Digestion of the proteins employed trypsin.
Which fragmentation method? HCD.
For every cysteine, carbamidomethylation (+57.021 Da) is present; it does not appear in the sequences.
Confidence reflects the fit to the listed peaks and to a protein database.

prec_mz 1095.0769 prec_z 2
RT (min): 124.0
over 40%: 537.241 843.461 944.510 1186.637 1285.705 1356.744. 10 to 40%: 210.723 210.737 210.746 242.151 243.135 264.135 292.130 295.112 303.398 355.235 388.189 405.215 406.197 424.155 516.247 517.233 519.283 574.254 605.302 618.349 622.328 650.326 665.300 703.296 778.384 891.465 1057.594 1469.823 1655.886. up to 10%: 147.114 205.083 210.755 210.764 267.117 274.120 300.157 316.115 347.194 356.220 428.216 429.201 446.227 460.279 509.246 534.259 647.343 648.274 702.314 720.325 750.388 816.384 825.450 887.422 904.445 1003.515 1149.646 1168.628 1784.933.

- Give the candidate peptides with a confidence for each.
  QYLEGELAVELTPQGTLAEK
Match confidence: near certain, 99%
Other candidates: none in contention

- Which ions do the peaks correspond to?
  y1 = 147.114, internal LE = 243.135, a2 = 264.135, b2-H2O = 274.120, b2 = 292.130, internal LEG = 300.157, internal EGE = 316.115, y3 = 347.194, b3-NH3 = 388.189, b3 = 405.215, internal YLE = 406.197, internal LEGE = 429.201, y4 = 460.279, b4-H2O = 516.247, b4-NH3 = 517.233, b4 = 534.259, b5-NH3 = 574.254, y6 = 618.349, b6-H2O = 702.314, b6-NH3 = 703.296, b6 = 720.325, b7-NH3 = 816.384, y8-H2O = 825.450, y8 = 843.461, b8-NH3 = 887.422, b8 = 904.445, y9 = 944.510, b9 = 1003.515, y10 = 1057.594, y11-H2O = 1168.628, y11 = 1186.637, y12 = 1285.705, y13 = 1356.744, y14 = 1469.823, y16 = 1655.886, y17 = 1784.933

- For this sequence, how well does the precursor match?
  Referenced to the computed m/z of 1095.0704, the error is +5.9 ppm.

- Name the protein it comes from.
  Succinyl-CoA:3-ketoacid-coenzyme A transferase, mitochondrial (Scot, Q9W058), residues 119 to 138; the same sequence is also encoded elsewhere (other genes: 1).

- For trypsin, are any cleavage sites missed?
  None.